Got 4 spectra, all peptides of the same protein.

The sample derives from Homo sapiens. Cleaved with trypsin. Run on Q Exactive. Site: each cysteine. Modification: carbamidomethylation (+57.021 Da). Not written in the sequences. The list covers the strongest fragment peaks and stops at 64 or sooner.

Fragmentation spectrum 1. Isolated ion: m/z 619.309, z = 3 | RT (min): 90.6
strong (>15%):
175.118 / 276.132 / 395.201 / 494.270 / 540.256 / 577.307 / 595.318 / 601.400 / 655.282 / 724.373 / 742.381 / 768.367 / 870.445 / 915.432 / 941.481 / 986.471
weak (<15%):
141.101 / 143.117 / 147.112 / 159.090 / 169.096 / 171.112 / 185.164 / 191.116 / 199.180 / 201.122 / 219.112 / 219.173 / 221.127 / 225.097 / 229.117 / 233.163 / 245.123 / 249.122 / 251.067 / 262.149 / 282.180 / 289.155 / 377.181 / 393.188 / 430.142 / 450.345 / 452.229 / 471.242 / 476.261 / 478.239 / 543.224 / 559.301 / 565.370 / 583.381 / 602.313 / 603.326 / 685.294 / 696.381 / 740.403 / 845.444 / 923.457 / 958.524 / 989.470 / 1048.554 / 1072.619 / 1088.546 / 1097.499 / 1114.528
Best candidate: HSGLVTFQAFIDFMSR, 99%
Ions assigned:
  143.117 int. GL-28
  171.112 int. GL
  175.118 y1
  191.116 int. AF-28
  201.122 int. VT
  219.112 int. AF
  221.127 int. TF-28
  225.097 b2
  229.117 int. ID
  245.123 y2-17
  249.122 int. TF
  262.149 y2
  276.132 int. FQ
  289.155 b6-18^2
  377.181 int. TFQ
  393.188 y3
  395.201 b4
  471.242 b9^2
  476.261 b5-18
  494.270 b5
  540.256 y4
  577.307 b6-18
  595.318 b6
  655.282 y5
  724.373 b7-18
  742.381 b7
  768.367 y6
  870.445 b8
  915.432 y7
  941.481 b9
  986.471 y8
  1088.546 b10
  1097.499 y9-17
  1114.528 y9

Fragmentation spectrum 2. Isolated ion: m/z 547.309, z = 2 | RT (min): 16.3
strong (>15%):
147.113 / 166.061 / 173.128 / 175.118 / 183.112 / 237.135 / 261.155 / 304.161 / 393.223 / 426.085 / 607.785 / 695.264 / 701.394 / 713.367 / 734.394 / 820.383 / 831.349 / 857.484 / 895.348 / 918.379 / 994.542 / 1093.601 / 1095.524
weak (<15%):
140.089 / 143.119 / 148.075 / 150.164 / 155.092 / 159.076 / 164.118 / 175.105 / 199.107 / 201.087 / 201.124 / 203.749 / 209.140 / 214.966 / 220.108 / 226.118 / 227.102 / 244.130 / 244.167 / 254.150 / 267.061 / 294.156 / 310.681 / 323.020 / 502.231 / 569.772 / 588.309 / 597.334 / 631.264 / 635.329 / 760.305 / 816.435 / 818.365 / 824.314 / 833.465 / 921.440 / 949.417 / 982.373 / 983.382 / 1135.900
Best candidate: VHK(fo)INNVNK, 90%
Ions assigned:
  147.113 y1
  209.140 a2
  237.135 b2
  244.130 y2-17
  261.155 y2
  294.156 int. HK(fo)
  310.681 b5^2
  393.223 b3
  588.309 y5
  701.394 y6
  734.394 b6
  816.435 b7-17
  833.465 b7
  857.484 y7
  994.542 y8

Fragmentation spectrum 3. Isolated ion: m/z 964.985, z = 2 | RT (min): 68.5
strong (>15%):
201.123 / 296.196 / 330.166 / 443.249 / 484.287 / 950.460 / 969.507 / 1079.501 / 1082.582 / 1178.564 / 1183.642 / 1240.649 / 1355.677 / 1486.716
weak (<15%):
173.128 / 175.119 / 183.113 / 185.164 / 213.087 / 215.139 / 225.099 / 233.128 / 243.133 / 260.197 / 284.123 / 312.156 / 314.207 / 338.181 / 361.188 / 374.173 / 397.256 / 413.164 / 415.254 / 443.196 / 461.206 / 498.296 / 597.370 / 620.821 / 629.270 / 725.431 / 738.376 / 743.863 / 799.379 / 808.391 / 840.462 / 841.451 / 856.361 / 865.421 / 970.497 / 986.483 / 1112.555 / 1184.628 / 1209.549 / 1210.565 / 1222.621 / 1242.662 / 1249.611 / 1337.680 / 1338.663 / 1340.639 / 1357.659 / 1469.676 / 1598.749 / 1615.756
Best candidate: ISIEMN(deam)GTLEDQLSHLK, 99%
Ions assigned:
  173.128 a2
  183.113 b2-18
  201.123 b2
  215.139 int. TL
  225.099 int. SH
  243.133 int. IE
  260.197 y2
  296.196 b3-18
  312.156 int. SIE-18
  314.207 b3
  330.166 int. SIE
  338.181 int. LSH
  374.173 int. IEM
  397.256 y3
  415.254 a4
  443.249 b4
  461.206 int. SIEM
  484.287 y4
  597.370 y5
  620.821 y11^2
  725.431 y6
  743.863 y13^2
  799.379 y14-18^2
  808.391 y14^2
  840.462 y7
  969.507 y8
  1082.582 y9
  1183.642 y10
  1240.649 y11
  1337.680 y12-18
  1338.663 y12-17
  1355.677 y12
  1469.676 y13-17
  1486.716 y13
  1598.749 y14-17
  1615.756 y14

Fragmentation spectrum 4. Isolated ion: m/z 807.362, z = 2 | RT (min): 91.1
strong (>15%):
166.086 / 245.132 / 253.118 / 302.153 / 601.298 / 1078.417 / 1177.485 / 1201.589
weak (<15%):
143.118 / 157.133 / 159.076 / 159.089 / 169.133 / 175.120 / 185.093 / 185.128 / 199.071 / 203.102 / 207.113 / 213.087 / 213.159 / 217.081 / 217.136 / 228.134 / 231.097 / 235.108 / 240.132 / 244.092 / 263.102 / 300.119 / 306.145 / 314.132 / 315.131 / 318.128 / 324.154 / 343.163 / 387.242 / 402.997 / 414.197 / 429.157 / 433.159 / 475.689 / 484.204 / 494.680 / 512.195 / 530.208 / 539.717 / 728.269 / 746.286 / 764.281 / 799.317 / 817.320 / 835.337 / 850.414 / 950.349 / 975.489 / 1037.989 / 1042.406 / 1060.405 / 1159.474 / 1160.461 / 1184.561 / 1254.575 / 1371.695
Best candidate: ETTDTDTADQVIASF, 99%
Ions assigned:
  166.086 y1
  203.102 a2
  213.087 b2-18
  231.097 b2
  235.108 y2-18
  253.118 y2
  300.119 int. TTD-18
  306.145 y3-18
  314.132 b3-18
  315.131 int. ADQ
  318.128 int. TTD
  324.154 y3
  343.163 int. DQV
  414.197 int. ADQV
  429.157 b4-18
  433.159 int. TDTD
  530.208 b5-18
  746.286 b7-18
  817.320 b8-18
  835.337 b8
  950.349 b9
  1060.405 b10-18
  1078.417 b10
  1159.474 b11-18
  1160.461 b11-17
  1177.485 b11

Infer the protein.
Alpha-actinin-4 (ACTN4, O43707).

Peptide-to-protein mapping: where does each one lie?
VHKINNVNK (106-114), ISIEMNGTLEDQLSHLK (675-691), HSGLVTFQAFIDFMSR (822-837), ETTDTDTADQVIASF (838-852).

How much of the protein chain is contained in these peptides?
They cover 6% of the protein, 57 of its 911 residues.